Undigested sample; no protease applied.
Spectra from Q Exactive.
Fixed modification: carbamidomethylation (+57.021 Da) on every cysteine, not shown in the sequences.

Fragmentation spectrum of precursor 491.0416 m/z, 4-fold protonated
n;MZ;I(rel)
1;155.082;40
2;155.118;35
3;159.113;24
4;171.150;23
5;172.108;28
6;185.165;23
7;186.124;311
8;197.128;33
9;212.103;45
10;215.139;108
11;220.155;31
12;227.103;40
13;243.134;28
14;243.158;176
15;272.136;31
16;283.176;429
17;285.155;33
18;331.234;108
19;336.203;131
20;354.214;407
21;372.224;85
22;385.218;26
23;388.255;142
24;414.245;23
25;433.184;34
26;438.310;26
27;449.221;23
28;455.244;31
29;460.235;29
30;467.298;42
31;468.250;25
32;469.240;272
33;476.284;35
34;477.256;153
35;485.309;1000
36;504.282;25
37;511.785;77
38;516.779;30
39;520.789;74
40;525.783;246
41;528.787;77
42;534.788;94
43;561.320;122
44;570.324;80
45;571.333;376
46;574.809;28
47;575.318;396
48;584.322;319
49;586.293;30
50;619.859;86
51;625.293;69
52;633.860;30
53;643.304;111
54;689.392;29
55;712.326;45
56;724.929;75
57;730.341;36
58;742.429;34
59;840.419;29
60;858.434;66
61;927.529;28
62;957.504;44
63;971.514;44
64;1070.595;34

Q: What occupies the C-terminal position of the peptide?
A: Leucine or isoleucine (L/I).

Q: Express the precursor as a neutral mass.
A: 1960.137 Da, where the mass equals 4 times (m/z − 1.00728).

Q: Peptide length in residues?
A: The peptide has 18 residues.

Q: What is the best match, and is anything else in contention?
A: ELERDSKIVVPPLPGKAL
Probability: 98%
Runners-up: none found

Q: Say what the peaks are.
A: y5 485.309; internal-PGK 283.176; internal-PGKA 354.214; y5²⁺ 243.158; b8-H2O²⁺ 477.256; y4 388.255; b5 643.304; a2 215.139; y3 331.234; b5-H2O 625.293; b7 858.434; b6-H2O 712.326; b8 971.514; b6 730.341; b9 1070.595; b11²⁺ 633.860; b7-H2O 840.419; b2 243.134

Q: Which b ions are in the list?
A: b2, b5, b6, b7, b8, b9 and b11.

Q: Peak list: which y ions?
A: y3, y4 and y5.